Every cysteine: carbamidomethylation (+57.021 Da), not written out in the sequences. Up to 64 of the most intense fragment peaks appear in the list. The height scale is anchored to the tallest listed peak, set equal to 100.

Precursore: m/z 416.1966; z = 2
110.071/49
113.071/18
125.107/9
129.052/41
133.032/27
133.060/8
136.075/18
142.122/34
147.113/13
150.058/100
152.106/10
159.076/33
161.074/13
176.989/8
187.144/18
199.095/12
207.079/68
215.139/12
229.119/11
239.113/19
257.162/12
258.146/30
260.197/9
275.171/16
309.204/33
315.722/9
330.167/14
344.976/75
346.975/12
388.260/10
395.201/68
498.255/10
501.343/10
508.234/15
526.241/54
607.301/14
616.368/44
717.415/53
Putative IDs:
#1 HTGVMVGM, probability 99%
Formula: C34H58N10O10S2 | Theoretical neutral mass: 830.3779 Da | Backbone bonds with an ion: 5 of 7 | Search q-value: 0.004 | Measured neutral mass: 830.379 Da | Stretches of unproven order: H1-T2, G3-V4
Assigned peaks:
ion	m/z
y1	150.06
y2	207.08
b4	395.20
b5	526.24
Imm-H	110.07
internal-TGV	258.15
b2	239.11
b5-H2O	508.23
b6-H2O	607.30

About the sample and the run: Conditions of this sample: organism: Medusavirus; material: purified virus particles; extract: whole virion proteins, tryptic digest; genome: AP018495. Proteolysis: trypsin. Spectra from Q Exactive Plus.